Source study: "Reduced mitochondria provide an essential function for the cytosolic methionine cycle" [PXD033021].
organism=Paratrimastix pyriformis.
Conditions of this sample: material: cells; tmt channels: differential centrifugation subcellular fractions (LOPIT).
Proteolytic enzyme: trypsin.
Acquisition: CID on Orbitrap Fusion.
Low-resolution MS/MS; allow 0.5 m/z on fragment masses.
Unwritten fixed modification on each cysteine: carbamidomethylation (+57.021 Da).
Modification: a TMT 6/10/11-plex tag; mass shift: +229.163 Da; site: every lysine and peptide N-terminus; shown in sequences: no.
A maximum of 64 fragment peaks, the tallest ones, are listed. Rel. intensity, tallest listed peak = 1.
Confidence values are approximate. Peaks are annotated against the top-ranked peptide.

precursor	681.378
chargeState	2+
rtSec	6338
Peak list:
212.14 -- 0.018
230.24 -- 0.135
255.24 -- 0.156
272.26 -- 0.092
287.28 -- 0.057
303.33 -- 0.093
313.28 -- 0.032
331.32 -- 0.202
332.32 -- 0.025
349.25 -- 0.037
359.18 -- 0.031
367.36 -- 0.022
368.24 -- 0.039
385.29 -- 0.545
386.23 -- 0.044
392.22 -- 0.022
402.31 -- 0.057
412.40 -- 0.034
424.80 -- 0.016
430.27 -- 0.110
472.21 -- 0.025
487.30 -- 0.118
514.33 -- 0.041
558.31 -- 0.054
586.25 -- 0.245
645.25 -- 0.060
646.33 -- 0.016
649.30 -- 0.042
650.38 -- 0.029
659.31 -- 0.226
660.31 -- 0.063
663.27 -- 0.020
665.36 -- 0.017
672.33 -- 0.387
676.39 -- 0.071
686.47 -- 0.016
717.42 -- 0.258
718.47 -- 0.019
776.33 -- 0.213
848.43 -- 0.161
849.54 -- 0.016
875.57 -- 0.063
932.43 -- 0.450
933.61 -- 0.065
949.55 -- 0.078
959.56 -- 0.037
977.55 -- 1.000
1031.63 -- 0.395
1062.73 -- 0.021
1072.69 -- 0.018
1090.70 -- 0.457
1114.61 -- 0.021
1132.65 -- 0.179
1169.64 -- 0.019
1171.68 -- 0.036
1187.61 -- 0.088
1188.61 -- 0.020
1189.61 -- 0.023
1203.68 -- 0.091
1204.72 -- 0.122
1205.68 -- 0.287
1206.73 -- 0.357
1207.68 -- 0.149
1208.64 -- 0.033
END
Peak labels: y2-NH3 255.24, y2 272.26, a1 303.33, b1 331.32, y3-H2O 367.36, y3-NH3 368.24, y3 385.29, y3 isotope 386.23, a2 402.31, b2-H2O 412.40, b2 430.27, b3 487.30, y4 514.33, a4 558.31, b4 586.25, y5 645.25, y5 isotope 646.33, parent-H2O++ 672.33, b5 717.42, b5 isotope 718.47, y6 776.33, b6 848.43, b6 isotope 849.54, y7 875.57, y8 932.43, y8 isotope 933.61, a7 949.55, b7-H2O 959.56, b7 977.55, y9 1031.63, b8 1090.70, b9-H2O 1169.64, b9 1187.61, b9 isotope 1188.61
Leading candidate: TVGVMMELPR (very high, 99%)
Monoisotopic mass: 1360.7410 Da
Share of listed intensity explained: 72%
Bonds covered: 9 of 9
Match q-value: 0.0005
Observed mass: 1360.741 Da
Order not fixed by the main ion series: none